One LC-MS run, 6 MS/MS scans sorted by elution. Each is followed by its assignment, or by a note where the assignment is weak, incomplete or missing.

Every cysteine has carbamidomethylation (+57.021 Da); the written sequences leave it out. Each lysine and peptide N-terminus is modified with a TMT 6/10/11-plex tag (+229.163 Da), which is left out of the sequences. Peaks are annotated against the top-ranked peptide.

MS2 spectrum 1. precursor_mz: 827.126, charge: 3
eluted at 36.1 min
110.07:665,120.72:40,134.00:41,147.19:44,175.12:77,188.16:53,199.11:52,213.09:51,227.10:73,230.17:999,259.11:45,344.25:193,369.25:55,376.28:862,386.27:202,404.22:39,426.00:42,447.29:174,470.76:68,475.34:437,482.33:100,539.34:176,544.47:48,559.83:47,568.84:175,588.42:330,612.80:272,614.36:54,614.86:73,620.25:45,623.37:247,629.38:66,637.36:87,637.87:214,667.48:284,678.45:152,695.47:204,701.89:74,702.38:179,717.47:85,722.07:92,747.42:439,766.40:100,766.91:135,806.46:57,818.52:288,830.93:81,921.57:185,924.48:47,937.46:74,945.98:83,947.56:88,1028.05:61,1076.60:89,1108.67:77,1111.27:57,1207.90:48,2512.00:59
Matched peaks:
| m/z | ion |
|---|---|
| 376.28 | y1 +K |
| 475.34 | y2 +V |
| 588.42 | y3 +L |
| 717.47 | y4 +E |
| 818.52 | y5 +T |
| 947.56 | y6 +E |
| 1076.60 | y7 +E |
| 386.27 | b1 +R |
| 695.47 | b4 +LPV |
| 921.57 | b6 +PE |
| 568.84 | b9++ +AGS |
| 637.36 | b10++ +H |
| 701.89 | b11++ +E |
| 766.40 | b12++ +E |
| 830.93 | b13++ +E |
| 945.98 | b15++ +TE |
| 482.33 | b2-NH3 |
| 678.45 | b4-NH3 |
| 559.83 | b9-H2O++ |
| 937.46 | b15-NH3++ |
| 667.48 | a4 |
| 199.11 | internal-PE-CO |
| 227.10 | internal-PE |
| 110.07 | H immonium |
| 230.17 | tag ion |
| 637.87 | b10++ M+1 |
| 702.38 | b11++ M+1 |
| 766.91 | b12++ M+1 |
Likeliest peptide: RLPVPEAGSHEEETELVK isolated at M+1
Confidence: 0.99
Modifications: only the fixed ones; Molecular formula: C103[13C]8H182N26[15N]2O35; Bonds covered: 12 of 17

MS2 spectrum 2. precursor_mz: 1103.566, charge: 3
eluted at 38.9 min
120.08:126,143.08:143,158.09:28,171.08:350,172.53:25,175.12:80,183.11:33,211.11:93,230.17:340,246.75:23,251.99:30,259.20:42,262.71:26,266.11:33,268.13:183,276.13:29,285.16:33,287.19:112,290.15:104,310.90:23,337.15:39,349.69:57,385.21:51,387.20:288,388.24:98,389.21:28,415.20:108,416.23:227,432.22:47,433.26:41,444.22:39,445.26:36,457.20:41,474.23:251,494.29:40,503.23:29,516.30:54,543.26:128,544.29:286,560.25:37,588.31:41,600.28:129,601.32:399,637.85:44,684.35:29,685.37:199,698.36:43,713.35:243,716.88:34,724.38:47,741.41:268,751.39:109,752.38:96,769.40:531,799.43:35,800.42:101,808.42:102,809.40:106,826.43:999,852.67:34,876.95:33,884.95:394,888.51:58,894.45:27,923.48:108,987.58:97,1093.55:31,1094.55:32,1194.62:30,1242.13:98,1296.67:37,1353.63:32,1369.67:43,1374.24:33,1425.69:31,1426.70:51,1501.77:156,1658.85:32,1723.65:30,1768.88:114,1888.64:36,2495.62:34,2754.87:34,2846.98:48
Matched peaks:
| m/z | ion |
|---|---|
| 175.12 | y1 +R |
| 474.23 | y4 +P[Oxidation]GE |
| 888.51 | y6 +GK |
| 987.58 | y7 +V |
| 494.29 | y7++ |
| 637.85 | y10++ +TGE |
| 716.88 | y12++ +GT |
| 1242.13 | y23++ |
| 287.19 | b1 +G |
| 416.23 | b2 +E |
| 544.29 | b3 +Q |
| 601.32 | b4 +G |
| 698.36 | b5 +P |
| 769.40 | b6 +A |
| 826.43 | b7 +G |
| 923.48 | b8 +P |
| 1093.55 | b10 +P[Oxidation]G |
| 1425.69 | b13 +FQG |
| 158.09 | y1-NH3 |
| 457.20 | y4-NH3 |
| 1501.77 | y13-H2O |
| 800.42 | y14-NH3++ |
| 876.95 | y16-H2O++ |
| 751.39 | b6-H2O |
| 752.38 | b6-NH3 |
| 808.42 | b7-H2O |
| 809.40 | b7-NH3 |
| 259.20 | a1 |
| 388.24 | a2 |
| 516.30 | a3 |
| 741.41 | a6 |
| 143.08 | internal-P[Oxidation]G-CO |
| 171.08 | internal-P[Oxidation]G |
| 183.11 | internal-PP[Oxidation]-CO |
| 211.11 | internal-PP[Oxidation] |
| 268.13 | internal-GPP[Oxidation] |
| 276.13 | internal-FQ |
| 415.20 | internal-PP[Oxidation]GF |
| 503.23 | internal-P[Oxidation]GFQG |
| 543.26 | internal-PP[Oxidation]GFQ |
| 600.28 | internal-PP[Oxidation]GFQG |
| 120.08 | F immonium |
| 230.17 | tag ion |
| 1094.55 | b10 M+1 |
| 1426.70 | b13 M+1 |
Likeliest peptide: GEQGPAGPP[Oxidation]GFQGLPGPSGTTGEVGKP[Oxidation]GER
Confidence: 0.75
Alternative assignments: something unlisted (0.25)

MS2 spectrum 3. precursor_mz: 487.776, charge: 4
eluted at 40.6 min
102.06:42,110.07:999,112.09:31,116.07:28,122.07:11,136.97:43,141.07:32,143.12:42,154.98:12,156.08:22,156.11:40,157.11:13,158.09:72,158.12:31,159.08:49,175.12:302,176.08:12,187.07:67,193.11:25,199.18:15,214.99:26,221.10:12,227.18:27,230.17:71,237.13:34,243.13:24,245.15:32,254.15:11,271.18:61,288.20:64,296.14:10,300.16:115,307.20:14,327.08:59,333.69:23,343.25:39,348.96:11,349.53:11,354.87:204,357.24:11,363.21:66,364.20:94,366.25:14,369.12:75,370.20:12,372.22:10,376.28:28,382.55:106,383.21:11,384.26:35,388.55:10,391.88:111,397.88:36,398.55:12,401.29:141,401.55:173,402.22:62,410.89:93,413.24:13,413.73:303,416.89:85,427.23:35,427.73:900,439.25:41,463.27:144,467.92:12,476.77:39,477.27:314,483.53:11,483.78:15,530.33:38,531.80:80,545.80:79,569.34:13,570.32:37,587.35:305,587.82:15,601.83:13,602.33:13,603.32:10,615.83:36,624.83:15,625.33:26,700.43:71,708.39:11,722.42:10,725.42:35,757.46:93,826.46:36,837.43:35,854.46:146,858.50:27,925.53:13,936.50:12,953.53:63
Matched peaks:
| m/z | ion |
|---|---|
| 175.12 | y1 +R |
| 288.20 | y2 +L |
| 401.29 | y3 +L |
| 530.33 | y4 +E |
| 587.35 | y5 +G |
| 700.43 | y6 +L |
| 757.46 | y7 +G |
| 858.50 | y8 +T |
| 343.25 | b1 +L |
| 725.42 | b4 +RD[Dehydrated]E |
| 363.21 | b4++ |
| 854.46 | b5 +E |
| 427.73 | b5++ |
| 953.53 | b6 +V |
| 477.27 | b6++ |
| 545.80 | b7++ +H |
| 364.20 | b7+++ |
| 397.88 | b8+++ +T |
| 624.83 | b9++ +G |
| 416.89 | b9+++ |
| 157.11 | y1-H2O |
| 158.09 | y1-NH3 |
| 271.18 | y2-NH3 |
| 384.26 | y3-NH3 |
| 569.34 | y5-H2O |
| 570.32 | y5-NH3 |
| 708.39 | b4-NH3 |
| 837.43 | b5-NH3 |
| 936.50 | b6-NH3 |
| 615.83 | b9-H2O++ |
| 826.46 | a5 |
| 925.53 | a6 |
| 141.07 | internal-TG-H2O |
| 159.08 | internal-TG |
| 187.07 | internal-GE |
| 199.18 | internal-LL-CO |
| 227.18 | internal-LL |
| 237.13 | internal-VH |
| 243.13 | internal-EL |
| 296.14 | internal-HTG |
| 300.16 | internal-LGE |
| 413.24 | internal-LGEL |
| 102.06 | E immonium |
| 110.07 | H immonium |
| 112.09 | R-NH3 immonium |
| 230.17 | tag ion |
Likeliest peptide: LRD[Dehydrated]EEVHTGLGELLR
Confidence: 0.80
Alternative assignments: LRDE[Dehydrated]EVHTGLGELLR (0.10); something unlisted (0.10)
Same sequence; the site is what is uncertain.

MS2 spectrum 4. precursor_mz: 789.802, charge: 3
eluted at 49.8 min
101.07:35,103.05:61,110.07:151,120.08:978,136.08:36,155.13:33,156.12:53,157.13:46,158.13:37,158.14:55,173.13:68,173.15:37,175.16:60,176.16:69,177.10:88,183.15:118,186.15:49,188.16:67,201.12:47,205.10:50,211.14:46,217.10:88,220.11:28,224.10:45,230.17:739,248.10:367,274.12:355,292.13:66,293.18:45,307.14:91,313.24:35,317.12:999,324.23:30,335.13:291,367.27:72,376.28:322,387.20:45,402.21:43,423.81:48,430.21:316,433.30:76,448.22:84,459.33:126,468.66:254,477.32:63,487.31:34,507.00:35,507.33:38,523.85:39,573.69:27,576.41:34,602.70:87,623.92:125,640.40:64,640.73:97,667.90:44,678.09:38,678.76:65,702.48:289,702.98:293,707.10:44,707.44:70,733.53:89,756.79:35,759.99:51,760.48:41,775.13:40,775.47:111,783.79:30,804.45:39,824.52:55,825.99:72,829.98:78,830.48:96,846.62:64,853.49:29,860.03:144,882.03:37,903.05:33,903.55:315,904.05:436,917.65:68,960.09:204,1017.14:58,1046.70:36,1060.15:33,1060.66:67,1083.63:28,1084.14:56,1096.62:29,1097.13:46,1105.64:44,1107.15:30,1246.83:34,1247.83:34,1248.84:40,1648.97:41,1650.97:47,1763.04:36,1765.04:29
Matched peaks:
| m/z | ion |
|---|---|
| 376.28 | y1 +K |
| 733.53 | y2 +K |
| 367.27 | y2++ |
| 846.62 | y3 +I |
| 423.81 | y3++ |
| 917.65 | y4 +A |
| 459.33 | y4++ |
| 1046.70 | y5 +E |
| 523.85 | y5++ |
| 230.17 | tag ion |
Likeliest peptide: SIESETVRTSEAIKK isolated at M+2
Confidence: 0.60
Alternative assignments: something unlisted (0.40)

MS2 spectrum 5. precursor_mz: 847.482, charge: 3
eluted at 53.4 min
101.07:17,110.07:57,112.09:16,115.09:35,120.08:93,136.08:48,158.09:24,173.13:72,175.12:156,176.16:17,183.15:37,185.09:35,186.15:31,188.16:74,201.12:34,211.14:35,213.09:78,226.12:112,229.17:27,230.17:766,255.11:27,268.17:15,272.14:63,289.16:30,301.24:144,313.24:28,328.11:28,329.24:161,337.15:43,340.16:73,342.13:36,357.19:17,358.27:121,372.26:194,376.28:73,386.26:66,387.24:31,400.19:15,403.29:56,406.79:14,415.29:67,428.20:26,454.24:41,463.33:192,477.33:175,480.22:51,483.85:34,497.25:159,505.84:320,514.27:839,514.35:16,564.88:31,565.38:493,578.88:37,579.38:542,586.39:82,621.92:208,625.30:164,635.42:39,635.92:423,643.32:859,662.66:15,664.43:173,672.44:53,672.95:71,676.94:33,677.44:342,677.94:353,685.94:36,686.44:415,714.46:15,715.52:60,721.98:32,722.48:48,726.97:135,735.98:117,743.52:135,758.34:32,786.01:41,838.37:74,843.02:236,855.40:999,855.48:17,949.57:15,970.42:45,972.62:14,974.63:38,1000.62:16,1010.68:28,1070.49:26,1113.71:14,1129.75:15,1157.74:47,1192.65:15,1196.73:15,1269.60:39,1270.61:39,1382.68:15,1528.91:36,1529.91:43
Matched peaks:
| m/z | ion |
|---|---|
| 175.12 | y1 +R |
| 289.16 | y2 +N |
| 514.27 | y4 +PQ |
| 643.32 | y5 +E |
| 758.34 | y6 +D |
| 855.40 | y7 +P |
| 428.20 | y7++ |
| 970.42 | y8 +D |
| 1269.60 | y11 +TVV |
| 1382.68 | y12 +L |
| 329.24 | b1 +V |
| 386.26 | b2 +G |
| 743.52 | b3 +K |
| 372.26 | b3++ |
| 477.33 | b5++ +PL |
| 1010.68 | b6 +G |
| 505.84 | b6++ |
| 1157.74 | b7 +F |
| 579.38 | b7++ |
| 635.92 | b8++ +L |
| 686.44 | b9++ +T |
| 735.98 | b10++ +V |
| 843.02 | b12++ +VD |
| 158.09 | y1-NH3 |
| 272.14 | y2-NH3 |
| 400.19 | y3-NH3 |
| 497.25 | y4-NH3 |
| 625.30 | y5-H2O |
| 838.37 | y7-NH3 |
| 677.44 | b9-H2O++ |
| 726.97 | b10-H2O++ |
| 301.24 | a1 |
| 358.27 | a2 |
| 715.52 | a3 |
| 1129.75 | a7 |
| 173.13 | internal-TV-CO |
| 183.15 | internal-PL-CO |
| 185.09 | internal-DP-CO |
| 201.12 | internal-TV |
| 211.14 | internal-PL |
| 213.09 | internal-DP |
| 226.12 | internal-PQ |
| 268.17 | internal-PLG |
| 328.11 | internal-DPD |
| 340.16 | internal-PQN |
| 342.13 | internal-PDE |
| 415.29 | internal-GK |
| 101.07 | Q immonium |
| 112.09 | R-NH3 immonium |
| 120.08 | F immonium |
| 230.17 | tag ion |
| 677.94 | b9-H2O++ M+1 |
| 1270.61 | y11 M+1 |
Likeliest peptide: VGKPLGFLTVVDPDEPQNR isolated at M+1
Confidence: 0.99
Modifications: only the fixed ones; Molecular formula: C109[13C]8H189N27[15N]2O33; Bonds covered: 16 of 18

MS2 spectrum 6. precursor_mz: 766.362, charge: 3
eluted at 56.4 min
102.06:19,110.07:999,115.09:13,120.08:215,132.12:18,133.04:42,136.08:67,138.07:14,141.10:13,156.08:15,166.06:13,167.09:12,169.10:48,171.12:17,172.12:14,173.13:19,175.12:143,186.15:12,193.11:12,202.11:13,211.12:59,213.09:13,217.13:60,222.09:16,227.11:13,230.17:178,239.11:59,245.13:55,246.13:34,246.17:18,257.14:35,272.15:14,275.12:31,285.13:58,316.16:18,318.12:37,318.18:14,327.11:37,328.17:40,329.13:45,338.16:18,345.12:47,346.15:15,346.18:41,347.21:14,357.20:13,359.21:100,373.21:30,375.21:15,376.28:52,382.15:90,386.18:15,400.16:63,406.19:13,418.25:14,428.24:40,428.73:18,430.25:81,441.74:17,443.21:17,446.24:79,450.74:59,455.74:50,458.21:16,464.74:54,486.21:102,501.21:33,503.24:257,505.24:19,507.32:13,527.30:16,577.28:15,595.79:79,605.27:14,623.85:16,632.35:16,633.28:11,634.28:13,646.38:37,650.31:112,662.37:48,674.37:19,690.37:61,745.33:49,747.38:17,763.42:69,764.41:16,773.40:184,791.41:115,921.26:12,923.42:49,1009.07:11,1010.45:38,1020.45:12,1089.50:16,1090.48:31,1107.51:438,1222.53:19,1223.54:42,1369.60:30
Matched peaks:
| m/z | ion |
|---|---|
| 175.12 | y1 +R |
| 406.19 | y3 +AC |
| 503.24 | y4 +P |
| 650.31 | y5 +F |
| 923.42 | y7 +CL |
| 1010.45 | y8 +S |
| 1107.51 | y9 +P |
| 1222.53 | y10 +D |
| 1369.60 | y11 +F |
| 359.21 | b1 +E |
| 430.25 | b2 +A |
| 690.37 | b4 +P[Oxidation]F |
| 791.41 | b5 +T |
| 464.74 | b6++ +H |
| 595.79 | b8++ +FD |
| 318.12 | y2-NH3 |
| 486.21 | y4-NH3 |
| 633.28 | y5-NH3 |
| 1089.50 | y9-H2O |
| 1090.48 | y9-NH3 |
| 773.40 | b5-H2O |
| 455.74 | b6-H2O++ |
| 662.37 | a4 |
| 763.42 | a5 |
| 141.10 | internal-PA-CO |
| 169.10 | internal-PA |
| 211.12 | internal-TH-CO |
| 213.09 | internal-DP |
| 217.13 | internal-FP-CO |
| 239.11 | internal-TH |
| 245.13 | internal-FP |
| 257.14 | internal-HF-CO |
| 285.13 | internal-HF |
| 316.16 | internal-FPA |
| 327.11 | internal-PSC-H2O |
| 329.13 | internal-PAC |
| 345.12 | internal-PSC |
| 386.18 | internal-FTH |
| 400.16 | internal-HFD |
| 458.21 | internal-PSCL |
| 501.21 | internal-THFD |
| 605.27 | internal-PSCLF |
| 102.06 | E immonium |
| 110.07 | H immonium |
| 120.08 | F immonium |
| 133.04 | C(cam) immonium |
| 230.17 | tag ion |
Likeliest peptide: EAP[Oxidation]FTHFDPSCLFPACR
Confidence: 0.55
Alternative assignments: something unlisted (0.45)

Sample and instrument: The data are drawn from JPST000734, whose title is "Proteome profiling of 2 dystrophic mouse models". The sample was sourced from Mus musculus. Experimental condition: strain: C57BL/6 background; material: tibialis anterior muscle; health: mixed: healthy and Duchenne muscular dystrophy models; multiplexed genotypes: wild type, mdx, mdx52 (3 mice each); fraction: IEF fraction 65. The peptides come from proteins digested with trypsin. The peptide ions were fragmented by HCD; the mass spectrometer was Q Exactive.